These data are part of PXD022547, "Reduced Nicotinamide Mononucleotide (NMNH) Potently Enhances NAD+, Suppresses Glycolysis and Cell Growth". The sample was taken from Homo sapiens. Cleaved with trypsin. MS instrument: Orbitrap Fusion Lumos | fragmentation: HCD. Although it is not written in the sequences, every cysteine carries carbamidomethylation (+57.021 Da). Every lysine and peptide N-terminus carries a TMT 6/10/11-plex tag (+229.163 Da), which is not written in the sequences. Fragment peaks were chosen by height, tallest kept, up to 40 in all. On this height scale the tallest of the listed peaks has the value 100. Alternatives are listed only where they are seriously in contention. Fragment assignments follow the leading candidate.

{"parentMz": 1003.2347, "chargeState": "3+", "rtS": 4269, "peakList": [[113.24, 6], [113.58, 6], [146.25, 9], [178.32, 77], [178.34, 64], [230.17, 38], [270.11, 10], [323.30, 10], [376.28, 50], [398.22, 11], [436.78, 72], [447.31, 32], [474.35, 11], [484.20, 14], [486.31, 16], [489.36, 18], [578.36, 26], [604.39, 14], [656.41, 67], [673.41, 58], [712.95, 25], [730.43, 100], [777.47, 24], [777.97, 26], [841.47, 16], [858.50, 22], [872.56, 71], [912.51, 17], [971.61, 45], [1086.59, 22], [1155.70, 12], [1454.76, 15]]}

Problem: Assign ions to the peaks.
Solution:
376.28 → y1 +K
447.31 → y2 +A
673.41 → y4 +PE
730.43 → y5 +G
858.50 → y6 +Q
1086.59 → y8 +DL
1454.76 → y12
872.56 → b4
436.78 → b4 2+
486.31 → b5 2+ +V
1155.70 → b7 +PS
578.36 → b7 2+
656.41 → b9 2+ +VG
712.95 → b10 2+ +L
777.47 → b11 2+ +E
841.47 → y6-NH3
270.11 → GPD internal
230.17 → tag ion
777.97 → b11 2+ iso1

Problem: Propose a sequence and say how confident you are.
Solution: IKGDVPSVGLEGPDVDLQGPEAK 99%